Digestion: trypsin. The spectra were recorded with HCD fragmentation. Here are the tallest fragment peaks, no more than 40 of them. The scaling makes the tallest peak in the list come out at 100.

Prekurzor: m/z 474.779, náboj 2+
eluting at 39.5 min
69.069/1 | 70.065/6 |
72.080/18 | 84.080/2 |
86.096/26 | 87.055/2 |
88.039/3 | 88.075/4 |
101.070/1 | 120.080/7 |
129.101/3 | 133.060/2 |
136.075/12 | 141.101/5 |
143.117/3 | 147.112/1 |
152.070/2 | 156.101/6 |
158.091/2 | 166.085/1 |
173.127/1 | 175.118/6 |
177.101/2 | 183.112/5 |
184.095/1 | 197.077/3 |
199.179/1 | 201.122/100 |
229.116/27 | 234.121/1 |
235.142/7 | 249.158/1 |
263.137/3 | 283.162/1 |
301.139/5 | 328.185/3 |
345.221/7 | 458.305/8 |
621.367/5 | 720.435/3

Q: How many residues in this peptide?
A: A total of 8 residues.

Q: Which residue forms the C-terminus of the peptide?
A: The residue is arginine (R).

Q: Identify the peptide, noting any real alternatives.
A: DIVYIGLR - very strong, 98%

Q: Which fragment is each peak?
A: 72.080 = immonium V; 86.096 = immonium L/I; 88.039 = a1; 136.075 = immonium Y; 158.091 = y1-NH3; 175.118 = y1; 201.122 = a2; 229.116 = b2; 235.142 = int VY-CO; 263.137 = int VY; 328.185 = b3; 345.221 = y3; 458.305 = y4; 621.367 = y5; 720.435 = y6